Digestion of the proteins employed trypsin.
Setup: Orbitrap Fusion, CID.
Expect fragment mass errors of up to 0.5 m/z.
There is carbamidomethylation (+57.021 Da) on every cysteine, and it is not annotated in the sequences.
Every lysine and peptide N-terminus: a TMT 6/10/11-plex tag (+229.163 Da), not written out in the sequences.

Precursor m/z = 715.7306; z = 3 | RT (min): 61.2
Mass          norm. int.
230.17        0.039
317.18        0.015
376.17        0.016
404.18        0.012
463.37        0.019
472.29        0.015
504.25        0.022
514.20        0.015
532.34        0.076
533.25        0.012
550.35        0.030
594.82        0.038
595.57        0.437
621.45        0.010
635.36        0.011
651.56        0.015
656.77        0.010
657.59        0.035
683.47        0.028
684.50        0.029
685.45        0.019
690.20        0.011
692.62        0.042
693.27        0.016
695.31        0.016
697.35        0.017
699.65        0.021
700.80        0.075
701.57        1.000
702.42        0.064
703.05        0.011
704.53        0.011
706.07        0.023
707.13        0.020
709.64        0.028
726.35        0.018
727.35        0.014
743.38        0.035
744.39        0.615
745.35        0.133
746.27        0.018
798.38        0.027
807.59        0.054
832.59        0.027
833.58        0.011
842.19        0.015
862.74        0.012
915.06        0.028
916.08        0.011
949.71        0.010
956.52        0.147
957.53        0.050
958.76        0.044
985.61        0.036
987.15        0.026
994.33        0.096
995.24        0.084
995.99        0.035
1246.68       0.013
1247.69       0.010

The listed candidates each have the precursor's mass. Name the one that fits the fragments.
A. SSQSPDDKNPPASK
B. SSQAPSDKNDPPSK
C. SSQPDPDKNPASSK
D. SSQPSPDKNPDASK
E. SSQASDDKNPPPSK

SSQPDPDKNPASSK, option C. Count of matched b and y ions: 10 for A, 11 for B, 17 for C, 10 for D and 11 for E.

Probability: 0.99
Peak labels:
504.25: a3
550.35: y3
595.57: y7²⁺
657.59: b8²⁺
692.62: y9-H2O²⁺
701.57: y9²⁺
744.39: b5
745.35: b5 M+1
807.59: y11²⁺
832.59: y6
833.58: y6 M+1
915.06: y13²⁺
956.52: b7
957.53: b7 M+1